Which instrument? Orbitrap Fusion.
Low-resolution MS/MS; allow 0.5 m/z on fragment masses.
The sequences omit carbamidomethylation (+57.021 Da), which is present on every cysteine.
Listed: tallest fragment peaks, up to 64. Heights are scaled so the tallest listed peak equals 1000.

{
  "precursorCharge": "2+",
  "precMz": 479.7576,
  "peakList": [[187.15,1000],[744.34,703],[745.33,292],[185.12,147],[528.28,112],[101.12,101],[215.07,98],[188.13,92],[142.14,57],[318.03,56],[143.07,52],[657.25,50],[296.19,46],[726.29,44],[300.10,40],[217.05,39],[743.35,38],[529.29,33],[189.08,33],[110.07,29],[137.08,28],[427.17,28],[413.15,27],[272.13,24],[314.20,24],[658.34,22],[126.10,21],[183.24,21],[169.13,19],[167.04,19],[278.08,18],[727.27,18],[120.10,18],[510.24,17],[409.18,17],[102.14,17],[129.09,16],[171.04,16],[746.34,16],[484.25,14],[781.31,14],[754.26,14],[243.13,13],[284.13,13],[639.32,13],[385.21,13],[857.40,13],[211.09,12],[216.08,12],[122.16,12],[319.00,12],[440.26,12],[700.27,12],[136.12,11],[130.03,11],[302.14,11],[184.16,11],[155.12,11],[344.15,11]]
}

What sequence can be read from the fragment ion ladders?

A neutral mass of 957.501 Da follows from the precursor at m/z 479.7576 with charge 2+.

Series: y; read from: C-terminus; start: water plus a proton (19.018):
y(n) 185.12: +166.10 = residues left unassigned
y(n) 314.20: +129.08 = E
y(n) 427.17: +112.97 = L/I
y(n) 528.28: +101.11 = T
y(n) 657.25: +128.97 = E
y(n) 744.34: +87.09 = S
What is left from the last y ion to MH+: 214.17 = a gap that could be D + V, or L/I + T

Reading, N- to C-terminus: (214.17 Da)SETLE(166.10 Da) (unresolved stretches are given as masses). Any L could be I.

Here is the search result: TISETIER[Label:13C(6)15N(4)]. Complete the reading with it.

- TI: calculated 214.132, observed 214.17
- R[Label:13C(6)15N(4)]: calculated 166.109, observed 166.10
Whole peptide: calculated 957.501 Da, measured 957.501.

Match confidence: near certain
Fragment annotation:
| m/z | ion |
|---|---|
| 185.12 | y1 |
| 187.15 | a2 |
| 215.07 | b2 |
| 296.19 | y2-H2O |
| 314.20 | y2 |
| 413.15 | b4-H2O |
| 427.17 | y3 |
| 528.28 | y4 |
| 529.29 | y4 M+1 |
| 657.25 | y5 |
| 658.34 | y5 M+1 |
| 726.29 | y6-H2O |
| 744.34 | y6 |
| 745.33 | y6 M+1 |